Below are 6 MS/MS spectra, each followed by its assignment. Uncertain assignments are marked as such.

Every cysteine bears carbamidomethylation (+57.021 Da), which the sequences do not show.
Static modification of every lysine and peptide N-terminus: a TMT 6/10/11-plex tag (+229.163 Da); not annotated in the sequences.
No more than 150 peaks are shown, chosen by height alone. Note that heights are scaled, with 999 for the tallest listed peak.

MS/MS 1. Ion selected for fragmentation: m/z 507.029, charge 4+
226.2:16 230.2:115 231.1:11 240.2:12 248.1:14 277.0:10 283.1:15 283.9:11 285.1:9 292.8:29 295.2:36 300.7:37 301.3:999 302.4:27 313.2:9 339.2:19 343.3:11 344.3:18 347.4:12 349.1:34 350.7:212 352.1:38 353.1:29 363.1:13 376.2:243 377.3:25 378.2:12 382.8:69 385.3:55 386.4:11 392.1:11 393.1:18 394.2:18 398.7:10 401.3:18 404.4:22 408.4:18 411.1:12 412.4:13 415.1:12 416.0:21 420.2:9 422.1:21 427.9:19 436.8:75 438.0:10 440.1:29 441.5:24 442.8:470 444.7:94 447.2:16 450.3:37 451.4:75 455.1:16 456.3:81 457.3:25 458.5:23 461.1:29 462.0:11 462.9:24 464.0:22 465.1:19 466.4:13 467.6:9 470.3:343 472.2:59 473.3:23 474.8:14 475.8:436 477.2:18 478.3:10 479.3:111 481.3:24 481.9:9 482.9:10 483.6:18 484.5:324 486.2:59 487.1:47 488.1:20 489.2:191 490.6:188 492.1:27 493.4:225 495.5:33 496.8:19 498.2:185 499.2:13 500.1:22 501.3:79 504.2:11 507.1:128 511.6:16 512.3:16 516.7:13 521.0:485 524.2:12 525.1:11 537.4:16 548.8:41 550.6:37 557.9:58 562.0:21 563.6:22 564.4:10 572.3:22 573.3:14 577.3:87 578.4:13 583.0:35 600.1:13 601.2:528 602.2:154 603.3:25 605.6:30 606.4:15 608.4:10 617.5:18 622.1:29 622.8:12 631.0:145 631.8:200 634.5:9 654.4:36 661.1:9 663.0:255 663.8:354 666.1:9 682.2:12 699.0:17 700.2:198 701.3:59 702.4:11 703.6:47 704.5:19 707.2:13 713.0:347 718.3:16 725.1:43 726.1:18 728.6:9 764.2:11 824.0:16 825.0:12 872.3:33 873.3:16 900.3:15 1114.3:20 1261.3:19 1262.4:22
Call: ELEVN(+0.98)GIEFYPQK (0.40); anything else (0.60)
Peak labels:
y3++ or b3++ 301.3
b4++ 350.7
y1 376.2
y1 isotope 377.3
y5++ 456.3
b2 472.2
b2 isotope 473.3
y2-H2O 486.2
b7++ 493.4
y6++ 521.0
y7++ 577.3
y3 or b3 601.2
b9++ 631.8
y9++ 663.8
b4 700.2
b4 isotope 701.3
y10++ or b10++ 713.0
b6 872.3
b6 isotope 873.3

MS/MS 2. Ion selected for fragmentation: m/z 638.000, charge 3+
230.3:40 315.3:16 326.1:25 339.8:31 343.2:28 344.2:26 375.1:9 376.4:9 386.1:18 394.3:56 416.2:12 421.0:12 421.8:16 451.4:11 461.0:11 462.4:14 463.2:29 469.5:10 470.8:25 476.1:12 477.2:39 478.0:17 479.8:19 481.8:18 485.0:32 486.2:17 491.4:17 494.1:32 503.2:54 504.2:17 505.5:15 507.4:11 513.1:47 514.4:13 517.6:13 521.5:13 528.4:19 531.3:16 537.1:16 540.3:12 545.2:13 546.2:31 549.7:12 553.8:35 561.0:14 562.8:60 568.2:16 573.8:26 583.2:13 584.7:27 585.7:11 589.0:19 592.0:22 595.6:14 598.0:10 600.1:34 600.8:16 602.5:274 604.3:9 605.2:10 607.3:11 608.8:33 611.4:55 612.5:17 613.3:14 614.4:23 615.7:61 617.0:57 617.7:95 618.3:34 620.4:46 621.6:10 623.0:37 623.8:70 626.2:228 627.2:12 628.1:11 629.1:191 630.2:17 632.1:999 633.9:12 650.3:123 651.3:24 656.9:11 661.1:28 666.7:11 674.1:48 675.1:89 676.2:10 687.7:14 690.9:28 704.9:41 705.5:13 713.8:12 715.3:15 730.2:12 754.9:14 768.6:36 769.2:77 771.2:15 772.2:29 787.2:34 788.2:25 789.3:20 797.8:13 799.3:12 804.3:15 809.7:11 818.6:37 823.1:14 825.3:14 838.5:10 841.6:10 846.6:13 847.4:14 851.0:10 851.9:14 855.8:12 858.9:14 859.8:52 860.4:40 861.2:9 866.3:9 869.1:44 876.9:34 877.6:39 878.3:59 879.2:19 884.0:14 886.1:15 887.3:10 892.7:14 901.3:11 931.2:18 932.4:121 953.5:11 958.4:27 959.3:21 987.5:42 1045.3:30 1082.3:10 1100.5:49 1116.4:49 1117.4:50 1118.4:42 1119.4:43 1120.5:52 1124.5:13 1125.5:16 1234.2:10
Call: RYEFQGNHFQVTR as its M+1 isotope (0.99)
Modified residues: only the fixed ones
Order not fixed by the main ion series: R1-E3, F4-Q5, G6-N7, Q10-V11
Peak labels:
y6++ 394.3
y4 503.2
y4 isotope 504.2
b7++ 562.8
y10++ 617.7
y5 650.3
y5 isotope 651.3
b9++ 704.9
b11++ 818.6
b12++ 869.1
y8 958.4
y8 isotope 959.3

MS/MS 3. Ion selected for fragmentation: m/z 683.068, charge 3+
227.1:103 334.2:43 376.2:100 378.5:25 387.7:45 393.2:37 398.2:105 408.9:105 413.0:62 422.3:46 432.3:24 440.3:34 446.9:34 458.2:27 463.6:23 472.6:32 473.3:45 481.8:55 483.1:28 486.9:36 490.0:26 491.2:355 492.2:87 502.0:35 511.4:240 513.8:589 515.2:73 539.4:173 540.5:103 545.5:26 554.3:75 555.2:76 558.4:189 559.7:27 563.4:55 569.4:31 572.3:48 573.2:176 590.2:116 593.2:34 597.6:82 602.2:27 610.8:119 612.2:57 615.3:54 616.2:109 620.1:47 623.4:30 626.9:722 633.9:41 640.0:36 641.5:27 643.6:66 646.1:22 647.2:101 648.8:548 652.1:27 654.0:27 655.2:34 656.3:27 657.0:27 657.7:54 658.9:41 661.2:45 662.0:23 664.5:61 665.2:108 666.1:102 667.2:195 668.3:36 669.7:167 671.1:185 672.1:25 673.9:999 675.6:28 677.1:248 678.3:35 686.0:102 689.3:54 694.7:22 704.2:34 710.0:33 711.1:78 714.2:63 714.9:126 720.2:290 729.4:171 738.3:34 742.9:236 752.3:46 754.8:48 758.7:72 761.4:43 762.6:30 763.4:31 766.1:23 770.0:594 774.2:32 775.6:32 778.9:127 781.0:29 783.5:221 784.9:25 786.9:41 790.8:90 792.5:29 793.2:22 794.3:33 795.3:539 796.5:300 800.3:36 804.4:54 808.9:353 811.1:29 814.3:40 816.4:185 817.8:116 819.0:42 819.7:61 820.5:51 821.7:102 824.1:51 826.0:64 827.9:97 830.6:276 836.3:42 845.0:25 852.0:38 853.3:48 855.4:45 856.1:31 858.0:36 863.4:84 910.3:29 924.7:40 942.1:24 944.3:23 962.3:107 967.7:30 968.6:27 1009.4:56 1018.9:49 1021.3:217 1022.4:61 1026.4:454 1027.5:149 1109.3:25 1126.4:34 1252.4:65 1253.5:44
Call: PLVQQPEPLPVQVAFR (0.99)
Modified residues: only the fixed ones
Order not fixed by the main ion series: P1-L2, V3-Q4, P6-E7, P8-L9, Q12-V13, F15-R16
Peak labels:
y3 393.2
b5++ 398.2
y7++ 408.9
b2 440.3
b7++ or a3 511.4
y9++ 513.8
b9++ 616.2
y5 620.1
y11++ 626.9
b10++ 665.2
b4 667.2
b4 isotope 668.3
precursor-H2O+++ 677.1
b5 795.3
y7 816.4
b13++ 827.9
b14++ 863.4
b7 1021.3
b7 isotope 1022.4
y9 1026.4
y9 isotope 1027.5

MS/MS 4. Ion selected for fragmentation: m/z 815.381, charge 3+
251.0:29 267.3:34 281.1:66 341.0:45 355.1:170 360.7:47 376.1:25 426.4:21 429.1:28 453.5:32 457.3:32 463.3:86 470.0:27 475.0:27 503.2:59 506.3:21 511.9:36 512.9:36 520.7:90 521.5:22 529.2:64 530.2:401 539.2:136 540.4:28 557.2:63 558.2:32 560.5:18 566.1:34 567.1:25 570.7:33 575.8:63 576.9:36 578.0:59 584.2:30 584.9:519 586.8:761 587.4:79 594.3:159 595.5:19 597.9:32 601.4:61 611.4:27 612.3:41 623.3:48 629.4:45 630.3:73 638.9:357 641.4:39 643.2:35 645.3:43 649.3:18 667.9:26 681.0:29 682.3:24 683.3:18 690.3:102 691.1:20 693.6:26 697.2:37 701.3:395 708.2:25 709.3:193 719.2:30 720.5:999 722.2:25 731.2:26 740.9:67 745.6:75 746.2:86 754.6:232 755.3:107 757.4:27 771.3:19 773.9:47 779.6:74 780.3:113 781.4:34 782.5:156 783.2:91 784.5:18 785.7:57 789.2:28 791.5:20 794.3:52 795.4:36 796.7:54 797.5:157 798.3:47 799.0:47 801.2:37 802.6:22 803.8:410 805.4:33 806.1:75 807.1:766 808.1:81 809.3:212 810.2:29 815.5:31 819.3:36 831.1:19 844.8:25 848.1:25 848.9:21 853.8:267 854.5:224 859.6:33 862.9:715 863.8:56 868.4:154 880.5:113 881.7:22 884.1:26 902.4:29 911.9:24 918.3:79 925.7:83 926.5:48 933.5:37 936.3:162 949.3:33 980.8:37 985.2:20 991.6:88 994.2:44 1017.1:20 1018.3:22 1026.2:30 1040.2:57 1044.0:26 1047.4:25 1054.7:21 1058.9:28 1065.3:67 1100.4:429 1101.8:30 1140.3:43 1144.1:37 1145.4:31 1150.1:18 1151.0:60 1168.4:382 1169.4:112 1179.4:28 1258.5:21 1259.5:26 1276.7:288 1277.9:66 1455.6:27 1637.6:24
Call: VQHN(+0.98)GNCQPNEESPCSK (0.98)
Modified residues: deamidation on N4
Order not fixed by the main ion series: V1-Q2, G5-N6, P9-N10
Peak labels:
b4++ 355.1
y1 376.1
b2 457.3
y2 463.3
b7++ 520.7
b8++ 584.9
b3 594.3
y3 623.3
y9++ 638.9
b10++ 690.3
b4 709.3
y4 720.5
b11-H2O++ or b11-NH3++ 746.2
b11++ 754.6
y11++ 783.2
y5 807.1
y5 isotope 808.1
precursor-H2O+++ 809.3
b13-H2O++ 853.8
b13++ 862.9
y13++ 868.4
b6 880.5
y14++ 925.7
y6 936.3
b15++ 991.6
b8 1168.4
b8 isotope 1169.4
y9 1276.7
b12 1637.6

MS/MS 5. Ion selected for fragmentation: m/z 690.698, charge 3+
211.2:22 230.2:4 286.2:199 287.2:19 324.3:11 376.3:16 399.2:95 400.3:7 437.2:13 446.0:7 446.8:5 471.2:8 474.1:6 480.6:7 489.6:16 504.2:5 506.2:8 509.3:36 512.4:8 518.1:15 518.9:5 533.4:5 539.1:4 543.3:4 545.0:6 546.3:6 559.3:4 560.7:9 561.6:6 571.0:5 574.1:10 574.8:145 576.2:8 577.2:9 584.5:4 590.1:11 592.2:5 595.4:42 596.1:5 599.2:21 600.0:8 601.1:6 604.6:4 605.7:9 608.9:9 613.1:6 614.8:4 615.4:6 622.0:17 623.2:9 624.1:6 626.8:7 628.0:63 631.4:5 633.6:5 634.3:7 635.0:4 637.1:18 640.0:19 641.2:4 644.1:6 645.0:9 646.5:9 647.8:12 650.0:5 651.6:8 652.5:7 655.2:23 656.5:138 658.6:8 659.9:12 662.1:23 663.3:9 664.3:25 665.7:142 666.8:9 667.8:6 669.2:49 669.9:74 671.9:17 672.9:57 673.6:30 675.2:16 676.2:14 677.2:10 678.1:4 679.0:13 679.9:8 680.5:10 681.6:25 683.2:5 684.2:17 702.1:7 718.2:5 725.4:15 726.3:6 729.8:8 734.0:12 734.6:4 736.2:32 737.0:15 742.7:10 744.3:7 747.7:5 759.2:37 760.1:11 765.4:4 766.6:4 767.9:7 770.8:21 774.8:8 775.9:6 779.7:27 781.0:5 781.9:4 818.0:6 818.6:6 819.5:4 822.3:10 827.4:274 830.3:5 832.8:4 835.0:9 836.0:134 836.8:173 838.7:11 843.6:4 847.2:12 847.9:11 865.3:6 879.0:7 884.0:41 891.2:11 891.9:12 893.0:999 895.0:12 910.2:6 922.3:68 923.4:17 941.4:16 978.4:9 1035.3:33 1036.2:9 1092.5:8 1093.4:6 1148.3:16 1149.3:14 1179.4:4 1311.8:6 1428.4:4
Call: QLGESFSGIYCSLLPLG (0.90)
Modified residues: only the fixed ones
Cleavage: one end was not made by the enzyme
Order not fixed by the main ion series: Q1-I9, P15-G17
Peak labels:
y3 286.2
y4 399.2
y4 isotope 400.3
b9++ 574.8
y6 599.2
y6 isotope 600.0
b10++ 656.5
b11++ 736.2
y7 759.2
y7 isotope 760.1
b12-H2O++ 770.8
b12++ 779.7
b13-H2O++ 827.4
b13++ 836.8
b14-H2O++ 884.0
b14++ 893.0
y8 922.3
y8 isotope 923.4

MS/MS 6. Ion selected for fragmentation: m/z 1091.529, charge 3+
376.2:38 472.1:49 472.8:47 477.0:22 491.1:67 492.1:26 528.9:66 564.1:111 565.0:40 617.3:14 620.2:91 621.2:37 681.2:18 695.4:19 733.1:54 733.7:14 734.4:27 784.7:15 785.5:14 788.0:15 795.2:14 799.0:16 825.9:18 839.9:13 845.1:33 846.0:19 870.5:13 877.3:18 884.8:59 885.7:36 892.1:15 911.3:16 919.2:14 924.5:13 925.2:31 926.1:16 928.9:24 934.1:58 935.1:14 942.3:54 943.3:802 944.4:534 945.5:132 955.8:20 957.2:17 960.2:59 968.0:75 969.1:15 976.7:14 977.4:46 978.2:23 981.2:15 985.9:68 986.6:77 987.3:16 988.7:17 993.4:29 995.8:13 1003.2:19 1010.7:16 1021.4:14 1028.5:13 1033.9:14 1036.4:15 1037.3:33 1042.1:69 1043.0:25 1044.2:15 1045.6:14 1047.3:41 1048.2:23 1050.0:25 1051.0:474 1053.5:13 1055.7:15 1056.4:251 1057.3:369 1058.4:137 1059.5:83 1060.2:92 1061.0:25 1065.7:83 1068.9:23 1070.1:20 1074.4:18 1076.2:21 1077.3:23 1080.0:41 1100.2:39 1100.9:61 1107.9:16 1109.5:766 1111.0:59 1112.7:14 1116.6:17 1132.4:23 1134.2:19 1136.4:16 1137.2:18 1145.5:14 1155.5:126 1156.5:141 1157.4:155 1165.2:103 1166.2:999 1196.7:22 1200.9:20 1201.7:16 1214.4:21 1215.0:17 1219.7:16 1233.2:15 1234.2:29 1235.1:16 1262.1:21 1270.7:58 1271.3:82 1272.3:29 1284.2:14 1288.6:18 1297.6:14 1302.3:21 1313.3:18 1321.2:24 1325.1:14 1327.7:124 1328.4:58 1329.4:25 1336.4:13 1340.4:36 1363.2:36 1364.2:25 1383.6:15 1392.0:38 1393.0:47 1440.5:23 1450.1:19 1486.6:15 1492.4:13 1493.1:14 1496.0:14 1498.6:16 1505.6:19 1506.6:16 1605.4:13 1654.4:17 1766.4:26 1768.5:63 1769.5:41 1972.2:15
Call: SCSPPSDSWEQDYDSFVLPLLEDK (0.99)
Modified residues: only the fixed ones
Cleavage: one end was not made by the enzyme
Order not fixed by the main ion series: S1-C2, P4-D7, W9-Y13, D14-F16, P19-L20
Peak labels:
y1 376.2
y6++ 472.1
b2 477.0
y2 491.1
y2 isotope 492.1
b3 564.1
b3 isotope 565.0
y3 620.2
y3 isotope 621.2
y4 733.1
b13++ 884.8
y6 943.3
y6 isotope 944.4
b7 960.2
b8 1047.3
b8 isotope 1048.2
y7 1056.4
y8 1155.5
b18-H2O++ 1156.5
y17++ 1157.4
b18++ 1165.2
b13 1768.5
b13 isotope 1769.5

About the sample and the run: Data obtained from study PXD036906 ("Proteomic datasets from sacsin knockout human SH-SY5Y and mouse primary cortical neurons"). Species: Mus musculus. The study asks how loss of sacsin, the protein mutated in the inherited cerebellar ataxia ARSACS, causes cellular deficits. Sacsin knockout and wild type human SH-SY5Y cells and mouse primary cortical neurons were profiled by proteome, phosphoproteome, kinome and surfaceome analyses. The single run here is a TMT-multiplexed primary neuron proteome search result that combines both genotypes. The enzyme used for digestion was trypsin. Peptides were fragmented with CID. Expect fragment mass errors of up to 0.5 m/z.